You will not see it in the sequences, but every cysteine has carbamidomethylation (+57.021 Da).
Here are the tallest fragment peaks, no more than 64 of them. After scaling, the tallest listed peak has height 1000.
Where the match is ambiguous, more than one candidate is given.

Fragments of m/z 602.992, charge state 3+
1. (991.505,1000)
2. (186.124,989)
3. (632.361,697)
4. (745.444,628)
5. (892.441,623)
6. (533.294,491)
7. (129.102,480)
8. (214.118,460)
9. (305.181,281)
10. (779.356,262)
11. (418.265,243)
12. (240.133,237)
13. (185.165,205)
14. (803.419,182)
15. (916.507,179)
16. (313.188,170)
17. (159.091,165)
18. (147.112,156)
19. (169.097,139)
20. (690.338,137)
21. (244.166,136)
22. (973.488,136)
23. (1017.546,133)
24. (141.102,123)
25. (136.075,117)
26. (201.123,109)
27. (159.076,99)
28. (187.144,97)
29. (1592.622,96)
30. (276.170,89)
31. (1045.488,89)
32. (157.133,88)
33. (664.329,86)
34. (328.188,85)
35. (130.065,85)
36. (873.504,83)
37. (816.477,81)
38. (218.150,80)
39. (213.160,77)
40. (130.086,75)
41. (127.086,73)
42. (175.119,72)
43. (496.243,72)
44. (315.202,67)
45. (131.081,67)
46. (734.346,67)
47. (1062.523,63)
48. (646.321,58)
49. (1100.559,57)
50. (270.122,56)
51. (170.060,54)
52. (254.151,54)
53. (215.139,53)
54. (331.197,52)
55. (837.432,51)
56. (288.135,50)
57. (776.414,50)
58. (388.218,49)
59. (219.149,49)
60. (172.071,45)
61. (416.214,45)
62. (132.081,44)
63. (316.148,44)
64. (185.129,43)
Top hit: GTVFKTDANGALVDISAK
Confidence: 99%
Calculated monoisotopic mass: 1805.9523 Da | Bond coverage: 10 of 17 | Order taken from the database: G1-T2, V3-N9
Fragment annotation: y1-H2O at 129.102 | y1-NH3 at 130.086 | a2 at 131.081 | y1 at 147.112 | b2 at 159.076 | y2-NH3 at 201.123 | y2 at 218.150 | b3-H2O at 240.133 | y3 at 305.181 | int. DIS at 316.148 | int. LVD at 328.188 | int. KTDA at 416.214 | y4 at 418.265 | b10²⁺ at 496.243 | y5 at 533.294 | y6 at 632.361 | y7 at 745.444 | y8 at 816.477 | y9 at 873.504 | b11-NH3 at 1045.488 | b11 at 1062.523

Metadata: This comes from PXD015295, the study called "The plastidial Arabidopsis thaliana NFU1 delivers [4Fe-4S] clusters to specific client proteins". The sample comes from Arabidopsis thaliana. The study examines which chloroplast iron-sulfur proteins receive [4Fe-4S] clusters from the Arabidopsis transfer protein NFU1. Experimental condition: material: seedlings; time: 14 days; extract: anti-GFP co-immunoprecipitate. Proteins were cut into peptides with trypsin. Run on Q Exactive. Fragment peaks have been charge-reduced to 1+ wherever their charge could be determined.